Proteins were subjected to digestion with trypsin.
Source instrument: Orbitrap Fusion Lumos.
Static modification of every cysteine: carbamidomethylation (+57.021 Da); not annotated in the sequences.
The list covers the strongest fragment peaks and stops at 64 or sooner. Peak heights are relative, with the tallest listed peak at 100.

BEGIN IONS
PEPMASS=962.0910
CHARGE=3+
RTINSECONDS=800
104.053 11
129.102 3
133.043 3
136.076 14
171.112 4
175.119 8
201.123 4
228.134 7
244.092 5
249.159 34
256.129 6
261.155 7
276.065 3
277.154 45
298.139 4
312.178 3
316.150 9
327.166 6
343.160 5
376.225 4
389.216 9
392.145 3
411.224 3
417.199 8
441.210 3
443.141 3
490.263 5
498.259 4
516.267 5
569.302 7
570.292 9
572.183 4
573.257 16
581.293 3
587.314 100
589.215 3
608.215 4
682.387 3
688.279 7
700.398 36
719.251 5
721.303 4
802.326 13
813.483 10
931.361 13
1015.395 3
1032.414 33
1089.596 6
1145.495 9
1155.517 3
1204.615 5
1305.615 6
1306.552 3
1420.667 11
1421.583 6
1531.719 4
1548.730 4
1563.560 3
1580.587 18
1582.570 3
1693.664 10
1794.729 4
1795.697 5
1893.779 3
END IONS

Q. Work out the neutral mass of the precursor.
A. Result 2883.251 Da; calc: (m/z − 1.00728) × 3.

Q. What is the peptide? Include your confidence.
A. {"LGMSSVTSLDVTLCDCITENDCTHR": "very high, 99%"}

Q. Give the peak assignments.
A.
- 175.119: y(1)
- 312.178: y(2)
- 573.257: y(4)
- 688.279: y(5)
- 802.326: y(6)
- 931.361: y(7)
- 1032.414: y(8)
- 1145.495: y(9)
- 1580.587: y(12)
- 1693.664: y(13)
- 1794.729: y(14)
- 1893.779: y(15)
- 171.112: b(2)
- 1015.395: y(8)-NH3
- 1563.560: y(12)-NH3
- 298.139: internal SLD-H2O
- 316.150: internal SLD
- 417.199: internal TSLD
- 104.053: M immonium
- 133.043: C(cam) immonium

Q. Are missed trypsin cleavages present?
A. It has none.

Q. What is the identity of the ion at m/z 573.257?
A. Peak at m/z 573.257, assigned y(4): the last 4 residues (CTHR), charge 1+.

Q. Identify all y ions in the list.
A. y1, y2, y4, y5, y6, y7, y8, y9, y12, y13, y14 and y15.

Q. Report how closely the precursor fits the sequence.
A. The computed m/z is 962.0908; the error is therefore +0.2 ppm.